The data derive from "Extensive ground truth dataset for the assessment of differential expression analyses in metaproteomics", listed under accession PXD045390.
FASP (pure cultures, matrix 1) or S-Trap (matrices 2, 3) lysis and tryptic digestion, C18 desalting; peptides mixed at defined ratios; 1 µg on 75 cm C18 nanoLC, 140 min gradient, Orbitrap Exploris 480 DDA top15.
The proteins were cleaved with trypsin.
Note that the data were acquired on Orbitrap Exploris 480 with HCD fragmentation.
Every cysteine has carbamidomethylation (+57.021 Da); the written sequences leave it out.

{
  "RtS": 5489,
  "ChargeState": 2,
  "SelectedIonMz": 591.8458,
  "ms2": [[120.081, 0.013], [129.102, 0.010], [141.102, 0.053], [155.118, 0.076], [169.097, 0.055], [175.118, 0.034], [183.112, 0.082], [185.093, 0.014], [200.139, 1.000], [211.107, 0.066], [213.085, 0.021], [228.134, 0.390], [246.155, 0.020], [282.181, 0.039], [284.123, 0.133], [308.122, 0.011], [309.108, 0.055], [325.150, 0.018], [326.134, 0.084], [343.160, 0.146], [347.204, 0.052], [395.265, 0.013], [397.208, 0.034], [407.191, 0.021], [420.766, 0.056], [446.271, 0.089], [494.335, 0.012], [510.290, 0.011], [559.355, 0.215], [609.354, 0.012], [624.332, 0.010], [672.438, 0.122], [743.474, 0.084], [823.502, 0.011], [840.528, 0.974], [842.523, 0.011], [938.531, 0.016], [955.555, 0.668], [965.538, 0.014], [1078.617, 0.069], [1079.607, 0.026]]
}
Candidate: NIDPAILVTAR (99%)
Formula: C52H91N15O16; Calculated monoisotopic mass: 1181.6768 Da; Bonds covered: 9 of 10; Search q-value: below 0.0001; Protein: DUF1993 domain-containing protein (RL4656, Q1MAA0); Neutral mass: 1181.677 Da
Labelled peaks:
141.102,internal PA-CO
169.097,internal PA
175.118,y1
185.093,internal DP-CO
200.139,a2
211.107,b2-NH3
213.085,internal DP
228.134,b2
246.155,y2
282.181,internal PAI
284.123,internal DPA
325.150,b3-H2O
326.134,b3-NH3
343.160,b3
347.204,y3
395.265,internal PAIL
397.208,internal IDPA
420.766,y8²⁺
446.271,y4
494.335,internal PAILV
559.355,y5
624.332,b6
672.438,y6
743.474,y7
823.502,y8-NH3
840.528,y8
938.531,y9-NH3
955.555,y9